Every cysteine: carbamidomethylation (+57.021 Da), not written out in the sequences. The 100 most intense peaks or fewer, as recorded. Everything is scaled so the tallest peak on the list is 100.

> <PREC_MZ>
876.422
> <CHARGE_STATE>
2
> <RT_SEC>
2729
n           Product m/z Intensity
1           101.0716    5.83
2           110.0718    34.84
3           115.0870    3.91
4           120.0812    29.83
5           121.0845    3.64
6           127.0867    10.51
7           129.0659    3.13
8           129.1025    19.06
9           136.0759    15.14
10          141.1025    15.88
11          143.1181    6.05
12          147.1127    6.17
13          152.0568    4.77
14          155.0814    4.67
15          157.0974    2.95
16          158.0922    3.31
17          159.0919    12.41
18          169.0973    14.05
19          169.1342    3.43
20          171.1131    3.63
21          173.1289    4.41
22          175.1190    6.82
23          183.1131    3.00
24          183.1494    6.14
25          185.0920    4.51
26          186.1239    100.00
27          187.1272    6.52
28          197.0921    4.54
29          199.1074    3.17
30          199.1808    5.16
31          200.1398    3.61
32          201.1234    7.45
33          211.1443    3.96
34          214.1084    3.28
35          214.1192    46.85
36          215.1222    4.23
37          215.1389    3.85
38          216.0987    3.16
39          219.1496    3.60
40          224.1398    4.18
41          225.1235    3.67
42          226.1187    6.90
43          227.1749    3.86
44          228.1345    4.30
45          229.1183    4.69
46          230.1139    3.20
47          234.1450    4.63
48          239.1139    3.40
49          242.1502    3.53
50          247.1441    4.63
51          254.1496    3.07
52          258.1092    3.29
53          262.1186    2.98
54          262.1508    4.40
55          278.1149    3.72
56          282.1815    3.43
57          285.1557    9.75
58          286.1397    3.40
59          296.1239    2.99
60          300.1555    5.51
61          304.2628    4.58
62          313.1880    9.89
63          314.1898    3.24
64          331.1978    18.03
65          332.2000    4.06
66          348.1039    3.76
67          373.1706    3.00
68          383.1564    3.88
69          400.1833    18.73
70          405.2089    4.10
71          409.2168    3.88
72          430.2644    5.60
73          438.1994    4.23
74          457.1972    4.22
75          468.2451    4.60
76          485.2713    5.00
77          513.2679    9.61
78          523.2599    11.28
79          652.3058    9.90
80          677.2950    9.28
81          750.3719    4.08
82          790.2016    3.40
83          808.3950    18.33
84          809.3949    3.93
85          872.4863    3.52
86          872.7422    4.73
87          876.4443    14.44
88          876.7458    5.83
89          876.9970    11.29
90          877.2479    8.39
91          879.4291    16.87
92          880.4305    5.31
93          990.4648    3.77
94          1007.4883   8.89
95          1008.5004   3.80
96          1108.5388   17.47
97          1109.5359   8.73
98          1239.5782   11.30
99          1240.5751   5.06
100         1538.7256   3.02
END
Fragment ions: y2 = 262.1508, y3 = 409.2168, y4 = 523.2599, y5 = 652.3058, y7 = 808.3950, y8 = 879.4291, y9 = 1007.4883, y10 = 1108.5388, y11 = 1239.5782, y14 = 1538.7256, b2 = 214.1192, b3 = 285.1557, b4 = 400.1833, b5 = 513.2679, y9-NH3 = 990.4648, b2-NH3 = 197.0921, b4-NH3 = 383.1564, a2 = 186.1239, a5 = 485.2713, AG internal = 129.0659, GV-CO internal = 129.1025, VA-CO internal = 143.1181, GV internal = 157.0974, VA internal = 171.1131, DL-CO internal = 201.1234, AGV internal = 228.1345, DL internal = 229.1183, TQ internal = 230.1139, NF internal = 262.1186, VAD internal = 286.1397, ADL internal = 300.1555, imm(Q) = 101.0716, imm(F) = 120.0812, imm(F) iso1 = 121.0845, a2 iso1 = 187.1272, b2 iso1 = 215.1222, y7 iso1 = 809.3949, y8 iso1 = 880.4305, y9 iso1 = 1008.5004, y10 iso1 = 1109.5359, y11 iso1 = 1240.5751
Best hit: NVADLMTQAGVENFRS
Conf.: confident, 99%
Theoretical neutral mass: 1750.8308 Da
Intensity explained: 55%
Backbone bonds with an ion: 12 of 15
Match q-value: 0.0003
Neutral mass: 1750.829 Da
Residues whose order the peaks leave open: N1-V2, G10-V11, R15-S16

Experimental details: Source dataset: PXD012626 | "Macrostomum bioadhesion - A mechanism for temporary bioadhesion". Sample source (organism): Macrostomum lignano. Recorded for this sample: strain: DV1. Digestion was done with trypsin. Peptides were fragmented with HCD and the spectra were recorded on Q Exactive.